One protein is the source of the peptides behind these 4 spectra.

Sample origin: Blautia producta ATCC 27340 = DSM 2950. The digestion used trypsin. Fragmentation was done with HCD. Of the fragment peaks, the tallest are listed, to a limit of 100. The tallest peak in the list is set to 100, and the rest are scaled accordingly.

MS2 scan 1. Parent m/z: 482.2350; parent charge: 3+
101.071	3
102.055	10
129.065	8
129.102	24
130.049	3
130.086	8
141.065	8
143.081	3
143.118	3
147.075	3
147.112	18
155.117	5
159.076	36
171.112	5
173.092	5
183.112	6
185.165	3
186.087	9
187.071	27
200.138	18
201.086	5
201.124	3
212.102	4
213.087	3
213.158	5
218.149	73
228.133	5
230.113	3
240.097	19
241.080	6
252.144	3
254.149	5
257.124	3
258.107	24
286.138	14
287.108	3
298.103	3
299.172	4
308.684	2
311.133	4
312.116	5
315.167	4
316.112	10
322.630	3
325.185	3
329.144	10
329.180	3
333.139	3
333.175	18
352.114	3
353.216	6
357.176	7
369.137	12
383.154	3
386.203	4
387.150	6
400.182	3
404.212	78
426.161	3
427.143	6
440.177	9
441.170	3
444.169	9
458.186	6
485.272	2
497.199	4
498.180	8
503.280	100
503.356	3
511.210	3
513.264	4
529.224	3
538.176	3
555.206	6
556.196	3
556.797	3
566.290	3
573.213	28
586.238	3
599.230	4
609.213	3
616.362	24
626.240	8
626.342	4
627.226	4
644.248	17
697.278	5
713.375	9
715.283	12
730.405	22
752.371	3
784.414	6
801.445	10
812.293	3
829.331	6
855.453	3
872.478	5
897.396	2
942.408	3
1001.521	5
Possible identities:
1) DAEQEAANIVADAK (0.99)
Interpreted peaks:
y1	147.11
y2	218.15
y3	333.18
y4	404.21
y5	503.28
y5++	252.14
y6	616.36
y6++	308.68
y7	730.41
y8	801.45
y9	872.48
y10	1001.52
b2	187.07
b3	316.11
b4	444.17
b5	573.21
b6	644.25
b7	715.28
b8	829.33
b9	942.41
y1-H2O	129.10
y1-NH3	130.09
y2-H2O	200.14
y2-NH3	201.12
y3-H2O	315.17
y4-H2O	386.20
y5-H2O	485.27
y7-NH3	713.38
y8-NH3	784.41
y9-NH3	855.45
b3-H2O	298.10
b4-H2O	426.16
b4-NH3	427.14
b5-H2O	555.21
b6-H2O	626.24
b6-NH3	627.23
b7-H2O	697.28
a2	159.08
AA internal	143.08
VA-CO internal	143.12
VA internal	171.11
AE-CO internal	173.09
IV-CO internal	185.17
AN internal	186.09
AE internal	201.09
IV internal	213.16
NI internal	228.13
EQ-CO internal	230.11
EQ-H2O internal	240.10
AAN internal	257.12
EQ internal	258.11
VAD internal	286.14
ANI internal	299.17
AEQ-H2O internal	311.13
AEQ internal	329.14
VADA internal	357.18
EQE-H2O internal	369.14
EQE internal	387.15
QEAA internal	400.18
AEQE internal	458.19
Q immonium	101.07
E immonium	102.06

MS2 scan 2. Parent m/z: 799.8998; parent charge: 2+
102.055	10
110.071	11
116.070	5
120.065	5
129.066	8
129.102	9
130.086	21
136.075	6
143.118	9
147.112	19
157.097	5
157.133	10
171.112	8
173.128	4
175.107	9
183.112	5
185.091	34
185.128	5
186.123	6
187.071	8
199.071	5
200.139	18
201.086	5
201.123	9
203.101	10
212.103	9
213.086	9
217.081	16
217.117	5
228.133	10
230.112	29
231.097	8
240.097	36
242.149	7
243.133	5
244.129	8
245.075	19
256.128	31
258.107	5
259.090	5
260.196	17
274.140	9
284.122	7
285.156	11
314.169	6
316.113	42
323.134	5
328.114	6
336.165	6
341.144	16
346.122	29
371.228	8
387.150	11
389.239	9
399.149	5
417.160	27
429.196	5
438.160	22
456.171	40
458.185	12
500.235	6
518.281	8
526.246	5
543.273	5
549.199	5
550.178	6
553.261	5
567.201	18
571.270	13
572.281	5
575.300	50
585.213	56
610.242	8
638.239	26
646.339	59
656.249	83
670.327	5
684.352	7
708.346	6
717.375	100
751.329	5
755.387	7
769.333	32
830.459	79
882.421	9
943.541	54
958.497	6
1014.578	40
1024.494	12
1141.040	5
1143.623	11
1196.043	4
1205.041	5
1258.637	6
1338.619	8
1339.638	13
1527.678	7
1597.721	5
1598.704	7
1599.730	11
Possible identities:
1) [-17.0265]-QQTDEALLAAGEEIK (0.99)
Interpreted peaks:
y1	147.11
y2	260.20
y3	389.24
y4	518.28
y5	575.30
y6	646.34
y7	717.38
y8	830.46
y9	943.54
y10	1014.58
y11	1143.62
y12	1258.64
b2	240.10
b3	341.14
b4	456.17
b5	585.21
b6	656.25
b7	769.33
b8	882.42
b10	1024.49
y1-H2O	129.10
y1-NH3	130.09
y3-H2O	371.23
b3-H2O	323.13
b4-H2O	438.16
b5-H2O	567.20
b6-H2O	638.24
b7-H2O	751.33
a2	212.10
AG internal	129.07
AL-CO internal	157.13
AL internal	185.13
GE internal	187.07
TD-H2O internal	199.07
EA internal	201.09
TD internal	217.08
QT internal	230.11
EE-CO internal	231.10
EI internal	243.13
DE internal	245.08
AGE internal	258.11
EE internal	259.09
EAL internal	314.17
DEA internal	316.11
TDE-H2O internal	328.11
TDE internal	346.12
AGEE internal	387.15
TDEA internal	417.16
DEAL internal	429.20
E immonium	102.06

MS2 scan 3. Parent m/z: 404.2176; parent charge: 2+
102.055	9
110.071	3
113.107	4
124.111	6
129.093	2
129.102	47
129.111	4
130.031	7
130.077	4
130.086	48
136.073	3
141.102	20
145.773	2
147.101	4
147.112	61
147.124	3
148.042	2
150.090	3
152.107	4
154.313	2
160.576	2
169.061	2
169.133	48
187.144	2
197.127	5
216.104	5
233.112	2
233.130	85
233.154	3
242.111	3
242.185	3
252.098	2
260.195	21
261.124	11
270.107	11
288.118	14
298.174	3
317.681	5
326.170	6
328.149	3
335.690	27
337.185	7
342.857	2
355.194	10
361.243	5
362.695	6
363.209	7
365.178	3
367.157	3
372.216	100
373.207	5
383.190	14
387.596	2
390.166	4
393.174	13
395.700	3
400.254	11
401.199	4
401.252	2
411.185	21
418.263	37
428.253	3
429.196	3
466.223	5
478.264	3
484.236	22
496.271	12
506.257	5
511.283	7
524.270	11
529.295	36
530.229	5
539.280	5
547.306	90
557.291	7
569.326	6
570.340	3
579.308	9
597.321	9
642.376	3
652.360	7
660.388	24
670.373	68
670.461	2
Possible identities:
1) M[+15.9949]IEGTIK (0.99)
Interpreted peaks:
y1	147.11
y2	260.20
y3	361.24
y4	418.26
y5	547.31
y6	660.39
b2	261.12
b3	390.17
y1-H2O	129.10
y1-NH3	130.09
y2-H2O	242.19
y4-H2O	400.25
y5-H2O	529.30
y6-H2O	642.38
b2-CH4SO	197.13
b3-CH4SO	326.17
b4-CH4SO	383.19
b5-CH4SO	484.24
b5-H2O	530.23
b6-CH4SO	597.32
a2	233.13
precursor-CH4SO++	372.22
precursor-NH3++	395.70
EGT-H2O internal	270.11
EGT internal	288.12
IEGT internal	401.20
E immonium	102.06

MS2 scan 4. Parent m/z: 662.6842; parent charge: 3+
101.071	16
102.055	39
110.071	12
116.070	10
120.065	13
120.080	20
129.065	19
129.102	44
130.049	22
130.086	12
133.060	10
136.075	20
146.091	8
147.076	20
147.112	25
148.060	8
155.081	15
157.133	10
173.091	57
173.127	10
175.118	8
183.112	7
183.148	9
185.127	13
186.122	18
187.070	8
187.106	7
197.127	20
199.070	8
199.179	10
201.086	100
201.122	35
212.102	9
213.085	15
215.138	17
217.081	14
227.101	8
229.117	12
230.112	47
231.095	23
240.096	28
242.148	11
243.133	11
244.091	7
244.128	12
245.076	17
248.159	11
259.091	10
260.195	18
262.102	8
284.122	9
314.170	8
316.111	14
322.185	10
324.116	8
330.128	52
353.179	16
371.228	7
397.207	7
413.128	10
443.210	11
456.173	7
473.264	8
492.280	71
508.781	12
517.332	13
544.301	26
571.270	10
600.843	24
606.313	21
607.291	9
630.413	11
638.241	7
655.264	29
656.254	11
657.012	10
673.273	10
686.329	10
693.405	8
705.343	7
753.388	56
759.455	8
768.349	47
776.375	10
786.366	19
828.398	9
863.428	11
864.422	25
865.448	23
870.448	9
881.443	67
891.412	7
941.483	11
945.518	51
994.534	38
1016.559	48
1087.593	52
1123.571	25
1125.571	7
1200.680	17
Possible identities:
1) QQTDEALLAAGEEIKELK (0.99)
Interpreted peaks:
y1	147.11
y2	260.20
y4	517.33
y5	630.41
y6	759.46
y8	945.52
y8++	473.26
y9	1016.56
y9++	508.78
y10	1087.59
y10++	544.30
y11	1200.68
y11++	600.84
y16++	865.45
b6	673.27
b7	786.37
y1-H2O	129.10
y1-NH3	130.09
y3-H2O	371.23
b2-NH3	240.10
b4-NH3	456.17
b6-H2O	655.26
b6-NH3	656.25
b7-H2O	768.35
b8-H2O	881.44
a1	101.07
precursor-NH3+++	657.01
EAL internal	314.17
DEA internal	316.11
E immonium	102.06

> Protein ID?
ATPase (GXM18_12065, A0ABX6J7V3).

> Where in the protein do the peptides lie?
MIEGTIK (1-7), DAEQEAANIVADAK (11-24), QQTDEALLAAGEEIK (66-80), QQTDEALLAAGEEIKELK (66-83).

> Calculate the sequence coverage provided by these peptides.
Covered: 39 of 102 residues = 38%.